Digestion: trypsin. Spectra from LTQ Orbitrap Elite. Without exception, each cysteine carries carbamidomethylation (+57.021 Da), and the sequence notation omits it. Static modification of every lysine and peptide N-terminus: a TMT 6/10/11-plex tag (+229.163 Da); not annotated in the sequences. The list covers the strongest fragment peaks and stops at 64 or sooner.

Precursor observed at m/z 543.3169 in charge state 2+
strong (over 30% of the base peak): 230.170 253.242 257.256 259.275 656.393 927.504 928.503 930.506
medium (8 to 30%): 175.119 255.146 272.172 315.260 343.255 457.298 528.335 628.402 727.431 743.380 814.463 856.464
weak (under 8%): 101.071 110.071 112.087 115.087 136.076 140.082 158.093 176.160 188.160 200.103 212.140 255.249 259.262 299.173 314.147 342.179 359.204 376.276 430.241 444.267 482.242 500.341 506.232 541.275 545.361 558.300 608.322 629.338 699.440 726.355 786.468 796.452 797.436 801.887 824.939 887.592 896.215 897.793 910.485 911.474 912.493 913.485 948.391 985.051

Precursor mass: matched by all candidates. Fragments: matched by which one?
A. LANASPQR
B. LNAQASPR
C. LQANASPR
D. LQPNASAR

LNAQASPR, choice B. Matched b and y ion counts: 5 for A, 13 for B, 9 for C and 3 for D.

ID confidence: confident
Ion assignments:
- immonium Q, 101.071
- immonium R-NH3, 112.087
- y1-NH3, 158.093
- y1, 175.119
- intact tag, 230.170
- y2-NH3, 255.146
- y2, 272.172
- int NAQ, 314.147
- a1, 315.260
- y3-NH3, 342.179
- b1, 343.255
- y3, 359.204
- y4, 430.241
- b2, 457.298
- a3, 500.341
- b3, 528.335
- y5-NH3, 541.275
- y5, 558.300
- a4, 628.402
- y6, 629.338
- b4, 656.393
- a5, 699.440
- y7-NH3, 726.355
- b5, 727.431
- y7, 743.380
- a6, 786.468
- b6-H2O, 796.452
- b6-NH3, 797.436
- b6, 814.463